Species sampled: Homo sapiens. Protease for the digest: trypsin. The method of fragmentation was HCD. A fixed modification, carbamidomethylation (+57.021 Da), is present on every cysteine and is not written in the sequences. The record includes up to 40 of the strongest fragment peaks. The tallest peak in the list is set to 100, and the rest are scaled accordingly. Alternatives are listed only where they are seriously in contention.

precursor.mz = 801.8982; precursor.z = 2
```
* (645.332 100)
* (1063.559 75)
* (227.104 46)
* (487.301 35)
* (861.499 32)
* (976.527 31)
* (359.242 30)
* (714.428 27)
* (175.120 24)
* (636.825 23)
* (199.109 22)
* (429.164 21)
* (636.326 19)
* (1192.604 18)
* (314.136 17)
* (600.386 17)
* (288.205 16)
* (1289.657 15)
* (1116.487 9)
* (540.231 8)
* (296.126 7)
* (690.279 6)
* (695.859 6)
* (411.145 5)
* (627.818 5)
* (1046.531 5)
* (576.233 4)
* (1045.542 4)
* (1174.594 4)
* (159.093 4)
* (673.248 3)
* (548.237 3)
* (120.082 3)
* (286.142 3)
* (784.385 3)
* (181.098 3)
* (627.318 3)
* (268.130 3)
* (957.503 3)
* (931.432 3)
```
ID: [Gln->pyro-Glu]-QTTPESDFNLQALR
Match confidence: near certain, 99%
Modifications: cyclisation to pyroglutamate on the N-terminus
Elemental formula: C69H107N19O25
Precursor mass error: +8.3 ppm
Assignments:
```
* (645.332 100) y11(2+)
* (1063.559 75) y9
* (227.104 46) internal PE
* (487.301 35) y4
* (861.499 32) y7
* (976.527 31) y8
* (359.242 30) y3
* (714.428 27) y6
* (175.120 24) y1
* (636.825 23) y11-18(2+) 13C
* (199.109 22) internal TP
* (429.164 21) internal PESD
* (636.326 19) y11-18(2+)
* (1192.604 18) y10
* (314.136 17) b3
* (600.386 17) y5
* (288.205 16) y2
* (1289.657 15) y11
* (1116.487 9) b10
* (540.231 8) b5
* (296.126 7) b3-18
* (690.279 6) internal PESDFN
* (695.859 6) y12(2+)
* (411.145 5) ?
* (627.818 5) ?
* (1046.531 5) y9-17
* (576.233 4) internal PESDF
* (1045.542 4) y9-18
* (1174.594 4) y10-18
* (159.093 4) ?
* (673.248 3) ?
* (548.237 3) ?
* (120.082 3) immonium F
* (286.142 3) a3
* (784.385 3) ?
* (181.098 3) internal TP-18
* (627.318 3) ?
* (268.130 3) ?
* (957.503 3) ?
* (931.432 3) ?
```